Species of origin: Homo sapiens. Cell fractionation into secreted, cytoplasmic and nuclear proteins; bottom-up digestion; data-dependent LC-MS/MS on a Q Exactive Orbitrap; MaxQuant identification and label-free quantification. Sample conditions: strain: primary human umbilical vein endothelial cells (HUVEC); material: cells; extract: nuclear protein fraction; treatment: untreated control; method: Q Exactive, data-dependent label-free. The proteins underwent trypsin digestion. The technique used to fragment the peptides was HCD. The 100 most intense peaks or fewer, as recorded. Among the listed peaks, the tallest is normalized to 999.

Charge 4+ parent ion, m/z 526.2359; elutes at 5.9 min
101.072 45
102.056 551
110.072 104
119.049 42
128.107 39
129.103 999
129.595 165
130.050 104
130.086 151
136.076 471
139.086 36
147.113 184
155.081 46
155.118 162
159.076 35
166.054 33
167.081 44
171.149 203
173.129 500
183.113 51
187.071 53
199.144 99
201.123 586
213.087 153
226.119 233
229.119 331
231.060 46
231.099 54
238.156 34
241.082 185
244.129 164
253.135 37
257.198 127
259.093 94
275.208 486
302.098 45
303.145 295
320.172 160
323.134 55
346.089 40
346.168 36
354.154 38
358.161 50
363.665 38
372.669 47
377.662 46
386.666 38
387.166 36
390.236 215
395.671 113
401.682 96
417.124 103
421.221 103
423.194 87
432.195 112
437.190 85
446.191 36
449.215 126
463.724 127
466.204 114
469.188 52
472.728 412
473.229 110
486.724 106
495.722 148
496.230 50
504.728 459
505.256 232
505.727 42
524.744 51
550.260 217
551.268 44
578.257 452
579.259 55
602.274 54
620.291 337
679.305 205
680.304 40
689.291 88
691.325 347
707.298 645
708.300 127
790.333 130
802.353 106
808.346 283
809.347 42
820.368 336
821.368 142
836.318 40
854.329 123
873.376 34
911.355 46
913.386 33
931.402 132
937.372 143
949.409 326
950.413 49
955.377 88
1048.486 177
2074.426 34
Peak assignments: 129.103 [y1-H2O]; 707.298 [b5]; 201.123 [TV internal]; 102.056 [imm E]; 173.129 [TV-CO internal]; 275.208 [y2]; 136.076 [imm Y]; 578.257 [b4]; 691.325 [y6]; 620.291 [y5]; 820.368 [y7]; 229.119 [VE internal]; 949.409 [y8]; 303.145 [b2-NH3]; 505.256 [y4]; 550.260 [a4]; 390.236 [y3]; 679.305 [a5]; 171.149 [VV-CO internal]; 241.082 [EE-H2O internal]; 147.113 [y1]; 1048.486 [y9]; 129.595 [y2-NH3 2+]; 244.129 [y4-H2O 2+]; 320.172 [b2]; 130.086 [y1-NH3]; 937.372 [b7-H2O]; 821.368 [y7 iso1]; 931.402 [y8-H2O]; 790.333 [b13-H2O 2+]; 708.300 [b5 iso1]; 257.198 [y2-H2O]; 449.215 [b3]; 854.329 [b6]; 466.204 [y8-H2O 2+]; 432.195 [b3-NH3]; 802.353 [y7-H2O]; 421.221 [a3]; 417.124 [ADDD internal]; 199.144 [VV internal]; 401.682 [y7-H2O 2+]; 259.093 [EE internal]; 955.377 [b7]; 689.291 [b5-H2O]; 579.259 [b4 iso1]; 602.274 [y5-H2O]; 231.099 [EE-CO internal]; 187.071 [AD internal]; 469.188 [b7-H2O 2+]; 183.113 [TV-H2O internal]; 358.161 [VEE internal]; 950.413 [y8 iso1]; 231.060 [DD internal]; 302.098 [ADD internal]; 551.268 [a4 iso1]; 836.318 [b6-H2O]; 346.089 [DDD internal]; 680.304 [a5 iso1]; 354.154 [b5 2+]; 253.135 [y4 2+]; 346.168 [y6 2+]; 159.076 [AD-CO internal]
Assignment: YREEEM(ox)TVVEEADDDKK (confident, 99%)
PTMs: oxidation on M6; Elemental formula: C86H136N22O37S; Precursor error: -0.6 ppm; Matched intensity: 76%; Bonds covered: 15 of 16; Species: Homo sapiens; Order taken from the database: Y1-R2